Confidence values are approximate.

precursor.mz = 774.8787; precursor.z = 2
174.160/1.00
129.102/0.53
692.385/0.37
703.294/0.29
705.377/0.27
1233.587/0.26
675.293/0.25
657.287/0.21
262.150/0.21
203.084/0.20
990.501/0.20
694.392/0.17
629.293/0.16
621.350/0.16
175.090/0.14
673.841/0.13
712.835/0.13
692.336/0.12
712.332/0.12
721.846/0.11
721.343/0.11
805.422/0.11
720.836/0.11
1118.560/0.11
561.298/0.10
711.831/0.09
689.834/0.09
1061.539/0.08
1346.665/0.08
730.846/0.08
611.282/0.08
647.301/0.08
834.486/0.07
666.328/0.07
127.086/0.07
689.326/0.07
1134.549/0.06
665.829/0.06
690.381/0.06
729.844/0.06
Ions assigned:
y2 262.150
y5 561.298
y6 692.336
y7 805.422
y9 990.501
y10 1061.539
y11 1118.560
y12 1233.587
y13 1346.665
y13++ 673.841
b2 203.084
y14-NH3++ 730.846
a2 175.090
First choice: AMLN[Deamidated]GAGQLMALDSR (confidence 99%)
Precursor error: -0.5 ppm | Share of listed intensity explained: 27% | Cleavages seen: 9 of 14 | Taxon: Candida albicans | Precursor neutral mass: 1547.743 Da

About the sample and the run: The sample was prepared from Candida albicans. The sample: strain: SC5314; material: biofilm-derived extracellular vesicles; medium: RPMI 1640 with HEPES; time: 48 h biofilm growth. The digesting enzyme was trypsin. The peptides were measured on Q Exactive HF.